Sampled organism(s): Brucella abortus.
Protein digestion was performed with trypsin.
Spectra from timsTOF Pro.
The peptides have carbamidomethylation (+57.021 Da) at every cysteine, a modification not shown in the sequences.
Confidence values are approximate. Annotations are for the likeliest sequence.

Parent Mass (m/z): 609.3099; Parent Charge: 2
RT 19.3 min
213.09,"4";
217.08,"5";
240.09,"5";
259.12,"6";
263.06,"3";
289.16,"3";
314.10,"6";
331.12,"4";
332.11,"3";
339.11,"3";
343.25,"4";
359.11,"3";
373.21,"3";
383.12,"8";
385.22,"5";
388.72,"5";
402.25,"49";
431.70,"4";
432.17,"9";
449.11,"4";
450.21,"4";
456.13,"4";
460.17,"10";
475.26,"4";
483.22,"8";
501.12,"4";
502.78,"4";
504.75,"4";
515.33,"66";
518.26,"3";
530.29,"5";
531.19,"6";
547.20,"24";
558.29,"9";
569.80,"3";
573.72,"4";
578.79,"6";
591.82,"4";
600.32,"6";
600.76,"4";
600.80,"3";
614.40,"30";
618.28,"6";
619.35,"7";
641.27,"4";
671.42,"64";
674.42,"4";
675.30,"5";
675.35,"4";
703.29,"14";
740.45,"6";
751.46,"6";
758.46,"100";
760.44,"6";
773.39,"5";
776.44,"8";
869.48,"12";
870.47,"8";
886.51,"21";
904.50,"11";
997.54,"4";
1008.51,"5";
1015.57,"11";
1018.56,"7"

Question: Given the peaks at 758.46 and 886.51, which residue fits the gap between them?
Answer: Measured gap 128.05 versus residue mass 128.06: a match to glutamine (Q).

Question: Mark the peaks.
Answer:
758.46: y7
515.33: y4
671.42: y6
402.25: y3
614.40: y5
547.20: b5
886.51: y8
703.29: b7
869.48: y8-NH3
1015.57: y9
460.17: b4
432.17: a4
314.10: b3-H2O
740.45: y7-H2O
385.22: y3-NH3
675.30: a7
997.54: y9-H2O
289.16: y2
332.11: b3
600.80: prec-NH3^2+

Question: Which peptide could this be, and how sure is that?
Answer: SDEQSGVILNR, 99%